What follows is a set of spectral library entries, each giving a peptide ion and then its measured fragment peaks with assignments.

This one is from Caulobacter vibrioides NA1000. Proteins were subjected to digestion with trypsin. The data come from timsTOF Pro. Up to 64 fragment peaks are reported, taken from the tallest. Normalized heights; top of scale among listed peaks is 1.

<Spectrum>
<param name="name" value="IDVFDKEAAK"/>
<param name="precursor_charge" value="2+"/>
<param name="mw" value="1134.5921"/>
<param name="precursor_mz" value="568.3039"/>
<MZ>219.15 226.12 229.12 230.18 244.13 289.19 331.68 334.14 354.17 356.14 362.17 373.19 382.21 384.20 400.22 401.23 405.22 418.22 418.23 419.19 445.21 455.25 459.74 473.24 477.21 484.22 503.25 504.08 511.29 511.76 512.25 516.25 520.25 521.24 546.32 556.28 559.78 591.27 605.28 619.31 644.35 661.35 661.38 662.32 663.33 690.34 708.33 716.32 733.40 735.34 761.40 762.37 807.40 808.42 837.35 847.41 870.49 876.42 907.49 919.43 919.46 1007.51 1022.52 1023.51</MZ>
<intensity>0.071 0.075 0.091 0.047 0.037 0.096 0.054 0.032 0.041 0.032 0.136 0.031 0.028 0.033 0.048 0.032 0.031 0.037 0.090 0.036 0.048 0.109 0.034 0.059 0.059 0.049 0.041 0.033 0.034 0.451 0.034 0.028 0.051 0.044 0.234 0.032 0.031 0.055 0.035 0.049 0.078 0.429 0.031 0.044 0.091 0.032 0.055 0.058 0.044 0.111 0.037 0.035 0.275 1.000 0.034 0.048 0.030 0.062 0.762 0.047 0.033 0.055 0.155 0.164</intensity>
<ion>"" "" "b2+" "" "int(DK)" "y3+" "" "" "" "" "int(DVF)" "" "" "" "y4-H2O+" "" "" "" "y4+" "" "" "" "" "" "" "" "y9-NH3++" "" "" "y9++" "" "" "" "" "y5+" "" "prec-NH3++" "" "" "" "" "y6+" "" "" "" "" "" "" "" "" "" "" "" "y7+" "" "b7+" "" "" "y8+" "" "" "" "y9+" ""</ion>
</Spectrum>
P(correct): 99%

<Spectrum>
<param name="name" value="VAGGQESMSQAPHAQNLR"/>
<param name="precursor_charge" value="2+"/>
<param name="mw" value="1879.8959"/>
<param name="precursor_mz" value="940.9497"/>
<MZ>530.30 542.25 601.34 738.39 760.33 835.45 906.49 1034.54 1046.46 1121.58 1710.80 1862.88 1880.90</MZ>
<intensity>0.023 0.021 0.023 0.011 0.011 0.097 0.037 0.014 0.020 0.030 0.045 0.052 1.000</intensity>
<ion>"y4+" "b6+" "y5+" "" "b8+" "y7+" "y8+" "y9+" "b11+" "y10+" "y16+" "" "prec+"</ion>
</Spectrum>
P(correct): 99%

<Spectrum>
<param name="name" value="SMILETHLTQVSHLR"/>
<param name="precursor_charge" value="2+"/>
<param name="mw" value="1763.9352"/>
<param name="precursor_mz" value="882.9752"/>
<MZ>285.09 332.16 332.17 341.21 358.21 378.16 400.22 411.16 417.25 418.22 431.22 433.22 445.25 461.20 463.23 476.26 512.29 513.30 526.29 564.31 583.19 599.34 611.36 627.28 647.28 652.85 657.33 675.34 676.32 707.40 714.35 717.41 739.42 765.44 774.45 794.39 797.92 806.41 812.39 839.95 840.47 865.46 884.97 925.50 926.48 946.54 953.56 954.61 991.49 1026.53 1033.52 1058.01 1059.51 1090.60 1090.61 1139.65 1154.60 1164.56 1168.57 1191.66 1193.62 1199.62 1747.92 1767.95</MZ>
<intensity>0.073 0.116 0.061 0.051 0.086 0.064 0.058 0.078 0.058 0.060 0.050 0.131 0.060 0.056 0.059 0.081 0.065 0.066 0.066 0.066 0.066 0.050 0.078 0.059 0.073 0.061 0.064 0.156 0.092 0.067 0.064 0.066 0.103 0.056 0.055 0.082 0.067 0.053 0.131 0.069 1.000 0.052 0.116 0.101 0.091 0.050 0.093 0.051 0.064 0.050 0.052 0.106 0.060 0.290 0.135 0.067 0.106 0.057 0.059 0.448 0.064 0.055 0.344 0.546</intensity>
<ion>"" "b3+" "" "" "" "" "" "" "" "" "" "" "b4+" "" "" "" "y4+" "" "" "" "" "" "y5+" "" "" "" "b6-H2O+" "b6+" "" "" "" "y12++" "y6+" "" "" "b7-H2O+" "" "" "b7+" "" "y7+" "" "" "" "" "" "y8+" "" "" "b9+" "" "" "" "" "y9+" "" "b10+" "" "" "y10+" "" "" "" ""</ion>
</Spectrum>
P(correct): 99%